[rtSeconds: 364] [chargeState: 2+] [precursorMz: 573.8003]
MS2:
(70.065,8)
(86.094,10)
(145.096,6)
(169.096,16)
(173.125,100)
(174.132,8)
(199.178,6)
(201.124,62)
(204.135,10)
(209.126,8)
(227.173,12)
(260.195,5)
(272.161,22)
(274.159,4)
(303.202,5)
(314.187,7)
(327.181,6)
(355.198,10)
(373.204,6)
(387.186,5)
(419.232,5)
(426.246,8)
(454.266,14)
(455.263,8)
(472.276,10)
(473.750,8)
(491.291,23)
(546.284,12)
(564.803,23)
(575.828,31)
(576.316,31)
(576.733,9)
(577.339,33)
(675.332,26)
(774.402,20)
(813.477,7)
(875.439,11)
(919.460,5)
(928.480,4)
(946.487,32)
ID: SIATVEGADVGK
Reliability: very high, 99%
Modifications: none
Precursor error: -5.9 ppm
Taxon: Pseudomonas putida
Neutral mass: 1145.586 Da
Stretches of unproven order: S1-I2, G7-D9, G11-K12
Peak labels: 204.135 is y2, 303.202 is y3, 546.284 is y6, 675.332 is y7, 774.402 is y8, 875.439 is y9, 946.487 is y10, 473.750 is y10^2, 201.124 is b2, 272.161 is b3, 373.204 is b4, 472.276 is b5, 928.480 is y10-H2O, 355.198 is b4-H2O, 454.266 is b5-H2O, 564.803 is precursor-H2O^2, 387.186 is int TVEG, 86.094 is immonium L/I

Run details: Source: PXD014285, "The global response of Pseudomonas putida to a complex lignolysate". Organism(s): Pseudomonas putida KT2440. Sample conditions: strain: KT2440; material: cell pellet; time: 10 hours. Proteins were proteolysed with trypsin. Instrument: 6550 iFunnel Q-TOF LC/MS.